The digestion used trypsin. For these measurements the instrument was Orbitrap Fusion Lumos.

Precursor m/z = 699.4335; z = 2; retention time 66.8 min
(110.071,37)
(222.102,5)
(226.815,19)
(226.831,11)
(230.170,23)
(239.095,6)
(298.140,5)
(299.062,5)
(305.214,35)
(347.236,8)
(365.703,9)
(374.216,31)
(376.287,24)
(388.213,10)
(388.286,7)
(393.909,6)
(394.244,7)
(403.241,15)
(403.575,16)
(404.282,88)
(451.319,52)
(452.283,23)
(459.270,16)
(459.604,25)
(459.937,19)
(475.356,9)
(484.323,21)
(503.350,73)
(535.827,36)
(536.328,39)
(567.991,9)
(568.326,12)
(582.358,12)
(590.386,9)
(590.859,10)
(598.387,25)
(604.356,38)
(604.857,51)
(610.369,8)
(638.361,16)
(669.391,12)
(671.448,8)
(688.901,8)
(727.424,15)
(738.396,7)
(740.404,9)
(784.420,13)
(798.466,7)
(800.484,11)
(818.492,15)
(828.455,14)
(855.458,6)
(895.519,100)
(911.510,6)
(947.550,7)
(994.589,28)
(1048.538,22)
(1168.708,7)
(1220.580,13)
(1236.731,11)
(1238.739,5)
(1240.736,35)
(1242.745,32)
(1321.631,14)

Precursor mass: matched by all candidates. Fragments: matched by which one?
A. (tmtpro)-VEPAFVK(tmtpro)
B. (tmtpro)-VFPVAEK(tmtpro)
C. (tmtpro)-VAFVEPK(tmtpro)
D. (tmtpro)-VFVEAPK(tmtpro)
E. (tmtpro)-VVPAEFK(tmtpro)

Answer: E

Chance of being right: 99%
What each peak is:
451.319,y1
598.387,y2
727.424,y3
798.466,y4
895.519,y5
994.589,y6
404.282,b1
503.350,b2
800.484,b5
947.550,b6
376.287,a1
475.356,a2
298.140,int PAE
305.214,cleaved tag